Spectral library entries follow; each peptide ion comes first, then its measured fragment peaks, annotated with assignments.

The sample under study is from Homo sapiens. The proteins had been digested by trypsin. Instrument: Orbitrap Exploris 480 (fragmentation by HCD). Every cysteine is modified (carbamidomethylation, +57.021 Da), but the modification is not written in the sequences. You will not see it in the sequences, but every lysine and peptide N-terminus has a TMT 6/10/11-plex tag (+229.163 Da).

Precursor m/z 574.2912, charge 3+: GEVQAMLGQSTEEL
110.071 32
112.087 9
120.081 27
132.102 44 y1
136.076 12
158.093 7
169.060 8
171.076 10
175.119 41
186.088 11
186.153 7
197.128 14
230.170 77 tag ion
241.081 10
243.134 26 y2-H2O
248.181 7
253.093 11
259.092 11
322.182 26
357.704 17
376.276 95
386.212 9
416.233 49 b2
425.269 8
433.298 8
444.265 24
473.321 12
475.342 15
478.802 7
487.309 16 a3
487.818 7
515.299 47 b3
532.332 17
543.333 14
547.256 24
547.874 7
559.979 11
560.846 22
568.633 12
588.331 28
615.368 14 a4
625.369 17
634.291 12
637.321 7
643.359 71 b4
645.846 19
654.857 8
668.856 11
678.887 8
686.398 9 a5
703.866 7
714.399 100 b5
733.374 10
774.390 15
782.400 12
782.896 29
816.442 10
817.442 13 a6
845.442 59 b6
859.436 9
958.532 13 b7
959.523 7
972.506 7
1015.540 8 b8
P(correct): 0.99

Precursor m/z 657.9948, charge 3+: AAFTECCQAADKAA
110.071 29
116.017 9
120.081 18 F immonium
133.043 93 C(cam) immonium
136.076 7
139.050 9
175.119 9
176.160 13
178.064 42
181.060 7
230.170 97 tag ion
248.181 20
272.071 10
273.212 11 a1
289.096 21
301.208 27 b1
301.679 8
337.197 8
366.196 15
372.245 37 b2
376.275 32
398.256 8
401.720 11
420.240 16
443.281 26
447.314 47
449.125 8 CCQ internal
491.313 12 a3
500.229 27
513.301 13
518.350 47 y3
519.311 36 b3
529.349 9
562.342 49
570.322 18
576.336 11
590.351 37
598.319 16
601.355 7
602.353 18 b4-H2O
620.362 39 b4
630.392 11
633.377 100 y4
635.375 9
673.396 19
691.400 26
704.415 73 y5
721.407 9 a5
731.393 8 b5-H2O
744.403 8
749.404 63 b5
775.452 21 y6
776.445 11
792.444 10
818.423 15
820.442 33
881.436 13 a6
889.461 7
909.437 23 b6
910.426 7
978.451 9
980.468 10
1041.481 7
1159.592 10
P(correct): 0.99

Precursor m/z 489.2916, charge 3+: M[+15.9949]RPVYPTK
110.071 5
136.076 10 Y immonium
169.133 2
202.179 2
203.182 2
208.153 6
230.170 11 tag ion
235.158 2
248.180 2
287.692 4 y3^2
306.213 4
310.708 2
319.220 4
330.234 2
333.217 2
334.687 1
376.274 10 y1
387.743 2
400.753 8
414.748 3
427.287 2
452.281 5
458.953 4
460.288 1
461.955 1
463.281 1
467.626 9
467.959 100 precursor-CH4SO^3
469.303 1
477.323 8 y2
484.282 4
507.316 1
516.279 2 b2-NH3
522.807 5
545.335 8 y7^2
572.837 5
573.352 2
574.376 26 y3
586.849 3
613.862 1
614.360 2
620.406 2
622.373 9
622.871 24
624.376 18
637.871 1
644.884 4
648.403 9
651.896 1
654.878 2
655.375 2
712.400 1 b4-NH3
737.442 5 y4
783.476 1
800.502 1
811.468 4
828.487 2 b5-CH4SO
899.452 1
931.539 2
933.553 3 y6
1085.630 1
1087.608 2
1091.627 1
1093.623 2
P(correct): 0.99

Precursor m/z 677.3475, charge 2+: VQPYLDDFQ
110.071 4
115.086 1
120.081 75 F immonium
136.075 7 Y immonium
147.076 63 y1
157.097 1
175.119 3
176.160 1
199.108 1
201.123 1
229.121 2
229.153 6
230.170 19 tag ion
231.062 2 DD internal
233.128 11 PY-CO internal
235.107 6 DF-CO internal
248.183 2
249.126 1
255.167 2
261.123 6 PY internal
263.102 2 DF internal
277.121 5 y2-NH3
277.153 1 YL internal
277.679 5
294.145 11 y2
296.688 2
301.244 13 a1
314.112 2
328.250 1
329.238 31 b1
332.122 2
344.144 5 LDD internal
345.212 6
346.267 2
359.211 1
372.156 2
374.208 1 PYL internal
376.277 3
389.175 1
429.304 7 a2
456.295 4
457.297 100 b2
489.233 4 PYLD internal
507.209 2 YLDD internal
553.319 1
554.349 5 b3
562.296 2
568.523 1
604.261 5 PYLDD internal
665.359 1
672.398 1
689.418 19 a4
700.386 2 b4-NH3
714.307 3
717.412 40 b4
802.497 7 a5
830.499 10 b5
945.520 10 b6
988.553 2
1043.529 2 b7-NH3
1060.552 43 b7
1061.540 5
1179.618 3
1288.243 1
P(correct): 0.99

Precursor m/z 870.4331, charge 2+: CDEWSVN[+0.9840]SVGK
138.055 14
227.851 20
230.169 100 tag ion
248.182 12
306.858 12
376.277 28 y1
433.300 32 y2
504.111 13
505.227 31 b2
618.398 14
619.398 75 y4
634.271 34 b3
734.425 45 y5
820.347 18 b4
833.487 14 y6
861.420 16 precursor-H2O^2
907.379 38 b5
920.525 19 y7
978.442 17
1006.444 21 b6
1121.476 31 b7
1582.742 20
1583.781 21
P(correct): 0.99